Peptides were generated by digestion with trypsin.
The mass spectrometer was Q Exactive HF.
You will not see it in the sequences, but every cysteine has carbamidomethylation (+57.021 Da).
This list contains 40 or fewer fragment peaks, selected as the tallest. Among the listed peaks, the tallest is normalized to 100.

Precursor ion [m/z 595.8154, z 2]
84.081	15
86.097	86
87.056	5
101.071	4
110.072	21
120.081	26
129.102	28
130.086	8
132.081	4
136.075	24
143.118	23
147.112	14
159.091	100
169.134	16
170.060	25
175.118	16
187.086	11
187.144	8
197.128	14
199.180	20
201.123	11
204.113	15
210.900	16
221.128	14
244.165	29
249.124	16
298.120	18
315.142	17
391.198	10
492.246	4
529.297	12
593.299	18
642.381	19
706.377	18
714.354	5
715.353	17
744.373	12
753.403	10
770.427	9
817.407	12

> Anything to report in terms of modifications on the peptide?
Reportable modification: yes; oxidation on M8.

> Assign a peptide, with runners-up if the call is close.
GLWQITTM(ox)PK
Match probability: 0.99

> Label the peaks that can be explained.
84.081 = imm. K-NH3, 86.097 = imm. L/I, 101.071 = imm. Q, 129.102 = y1-H2O, 130.086 = y1-NH3, 143.118 = a2, 147.112 = y1, 159.091 = imm. W, 244.165 = y2, 315.142 = int WQ, 391.198 = y3, 492.246 = y4, 529.297 = y5-CH4SO, 593.299 = y5, 642.381 = y6-CH4SO, 706.377 = y6, 817.407 = y7-NH3